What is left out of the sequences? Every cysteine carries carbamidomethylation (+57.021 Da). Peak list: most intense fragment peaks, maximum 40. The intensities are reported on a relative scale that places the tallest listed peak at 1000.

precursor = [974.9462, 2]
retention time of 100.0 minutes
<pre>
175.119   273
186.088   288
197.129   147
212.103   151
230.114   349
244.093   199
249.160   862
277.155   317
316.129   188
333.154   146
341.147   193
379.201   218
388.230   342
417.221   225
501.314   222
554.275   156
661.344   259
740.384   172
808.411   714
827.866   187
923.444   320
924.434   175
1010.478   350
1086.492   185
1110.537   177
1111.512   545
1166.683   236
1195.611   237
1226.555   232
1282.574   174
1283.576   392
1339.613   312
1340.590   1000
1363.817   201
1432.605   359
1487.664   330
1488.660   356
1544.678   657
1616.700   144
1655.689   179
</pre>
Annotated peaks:
175.119 → y1 +R
388.230 → y4 +AAA
501.314 → y5 +I
661.344 → y6 +C
808.411 → y7 +F
923.444 → y8 +N(+0.98)
1010.478 → y9 +S
1111.512 → y10 +T
1226.555 → y11 +D
1283.576 → y12 +G
1340.590 → y13 +G
1487.664 → y14 +F
1544.678 → y15 +G
277.155 → b2 +YL
1655.689 → y16-NH3
827.866 → y16-H2O++
249.160 → a2
186.088 → int QG
333.154 → int QGF
1488.660 → y14 isotope
Proposed sequence: YLQGFGGDTSN(+0.98)FCIAAAR
Conf.: 0.99
Could also be: none close
PTMs: deamidation on N11
Chemical formula: C85H125N23O28S
Error: -0.3 ppm
Share of listed intensity explained: 65%
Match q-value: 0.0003
Protein: 2-Keto-3-deoxygluconate kinase (kdgK, Q1LDZ5)
Residues: 25-42
Precursor neutral mass: 1947.878 Da
Order not shown by the fragments: Y1-L2

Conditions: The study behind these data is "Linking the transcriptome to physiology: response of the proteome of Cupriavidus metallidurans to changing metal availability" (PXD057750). Origin (species): Cupriavidus metallidurans CH34. Conditions of this sample: medium: Tris-buffered mineral salt medium with sodium gluconate. Proteins were subjected to digestion with trypsin. Fragmentation: HCD; instrument: Orbitrap Exploris 480.